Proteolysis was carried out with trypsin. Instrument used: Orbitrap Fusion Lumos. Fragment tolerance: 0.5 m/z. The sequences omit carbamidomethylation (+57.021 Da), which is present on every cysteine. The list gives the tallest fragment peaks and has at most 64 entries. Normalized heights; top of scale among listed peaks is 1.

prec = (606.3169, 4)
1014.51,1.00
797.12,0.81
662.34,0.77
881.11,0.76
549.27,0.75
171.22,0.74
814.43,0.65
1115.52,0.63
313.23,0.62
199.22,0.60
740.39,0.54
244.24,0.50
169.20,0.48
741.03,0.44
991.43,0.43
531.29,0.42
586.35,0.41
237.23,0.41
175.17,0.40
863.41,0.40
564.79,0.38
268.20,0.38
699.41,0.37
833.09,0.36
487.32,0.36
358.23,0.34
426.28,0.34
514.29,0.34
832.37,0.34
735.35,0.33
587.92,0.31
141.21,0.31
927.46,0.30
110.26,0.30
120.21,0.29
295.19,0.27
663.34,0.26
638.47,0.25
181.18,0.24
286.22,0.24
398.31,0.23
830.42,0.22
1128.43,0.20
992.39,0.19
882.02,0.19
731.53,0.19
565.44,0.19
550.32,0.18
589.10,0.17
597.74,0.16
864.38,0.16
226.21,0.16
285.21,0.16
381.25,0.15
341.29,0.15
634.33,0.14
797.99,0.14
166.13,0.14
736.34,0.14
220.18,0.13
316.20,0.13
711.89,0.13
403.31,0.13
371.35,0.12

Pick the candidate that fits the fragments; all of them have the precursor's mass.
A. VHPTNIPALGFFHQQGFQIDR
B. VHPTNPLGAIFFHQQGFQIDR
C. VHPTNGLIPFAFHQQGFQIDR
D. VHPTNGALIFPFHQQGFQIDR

Answer: A
The b and y ions that match come to 20 for A, 15 for B, 15 for C and 14 for D.

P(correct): 0.99
Assigned peaks:
| m/z | ion |
|---|---|
| 120.21 | imm(F) |
| 175.17 | y1 |
| 237.23 | b2 |
| 316.20 | b3-H2O |
| 403.31 | y3 |
| 531.29 | y4 |
| 549.27 | b5 |
| 550.32 | b5 iso1 |
| 564.79 | y9++ |
| 565.44 | b11-H2O++ |
| 587.92 | y15+++ |
| 634.33 | a6 |
| 638.47 | y10++ |
| 662.34 | b6 |
| 663.34 | b6 iso1 |
| 711.89 | y11++ |
| 735.35 | y6 |
| 736.34 | y6 iso1 |
| 740.39 | y12++ |
| 797.12 | y13++ |
| 830.42 | b8 |
| 832.37 | y14++ |
| 863.41 | y7 |
| 864.38 | y7 iso1 |
| 881.11 | y15++ |
| 991.43 | y8 |
| 992.39 | y8 iso1 |
| 1128.43 | y9 |